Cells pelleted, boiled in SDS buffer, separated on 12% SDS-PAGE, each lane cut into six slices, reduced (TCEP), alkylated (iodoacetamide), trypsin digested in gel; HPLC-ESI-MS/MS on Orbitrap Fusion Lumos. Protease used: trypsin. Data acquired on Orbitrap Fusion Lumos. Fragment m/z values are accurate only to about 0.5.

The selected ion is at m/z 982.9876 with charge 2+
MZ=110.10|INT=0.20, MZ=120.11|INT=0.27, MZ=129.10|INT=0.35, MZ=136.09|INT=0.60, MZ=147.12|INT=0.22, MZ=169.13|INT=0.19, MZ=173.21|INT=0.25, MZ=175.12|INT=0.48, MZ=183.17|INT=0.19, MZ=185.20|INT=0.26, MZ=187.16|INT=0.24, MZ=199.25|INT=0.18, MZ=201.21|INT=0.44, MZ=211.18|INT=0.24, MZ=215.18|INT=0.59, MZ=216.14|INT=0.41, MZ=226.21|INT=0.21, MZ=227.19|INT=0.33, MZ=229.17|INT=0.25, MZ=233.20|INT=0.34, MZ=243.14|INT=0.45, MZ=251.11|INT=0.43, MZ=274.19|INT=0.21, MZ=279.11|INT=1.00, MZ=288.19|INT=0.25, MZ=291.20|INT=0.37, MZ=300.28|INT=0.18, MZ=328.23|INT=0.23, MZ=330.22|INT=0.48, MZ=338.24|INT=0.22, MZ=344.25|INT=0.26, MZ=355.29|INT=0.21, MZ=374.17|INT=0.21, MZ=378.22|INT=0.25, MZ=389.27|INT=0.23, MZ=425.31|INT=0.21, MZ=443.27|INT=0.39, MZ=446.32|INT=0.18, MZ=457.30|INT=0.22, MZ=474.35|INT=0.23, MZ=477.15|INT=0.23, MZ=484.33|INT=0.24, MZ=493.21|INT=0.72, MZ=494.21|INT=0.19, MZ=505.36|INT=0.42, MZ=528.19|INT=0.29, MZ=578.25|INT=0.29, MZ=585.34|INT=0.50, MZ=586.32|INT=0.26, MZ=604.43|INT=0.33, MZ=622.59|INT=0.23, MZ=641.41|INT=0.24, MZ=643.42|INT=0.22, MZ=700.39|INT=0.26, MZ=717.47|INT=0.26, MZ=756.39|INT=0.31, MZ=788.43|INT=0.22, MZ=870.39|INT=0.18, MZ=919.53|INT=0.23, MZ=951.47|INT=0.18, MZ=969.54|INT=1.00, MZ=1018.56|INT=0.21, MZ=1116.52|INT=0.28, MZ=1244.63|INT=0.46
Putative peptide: YDVDIDPETEAIVTIGSK
Confidence: firm, 99%
Other candidates: -
Modifications: none
Error: -1.0 ppm
Share of listed intensity explained: 31%
Backbone bonds with an ion: 11 of 17
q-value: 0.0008
Measured neutral mass: 1963.961 Da
Order taken from the database: Y1-D2, I5-D6, P7-E8, T9-E10, T14-I15, G16-S17
Peak annotations:
y(1)-H2O 129.10
y(1) 147.12
a(2) 251.11
y(3)-NH3 274.19
b(2) 279.11
y(3) 291.20
b(3) 378.22
b(4) 493.21
b(4) 13C 494.21
y(5) 505.36
a(5) 578.25
y(6) 604.43
y(7)-NH3 700.39
y(7) 717.47
y(8) 788.43
y(10) 1018.56
y(12) 1244.63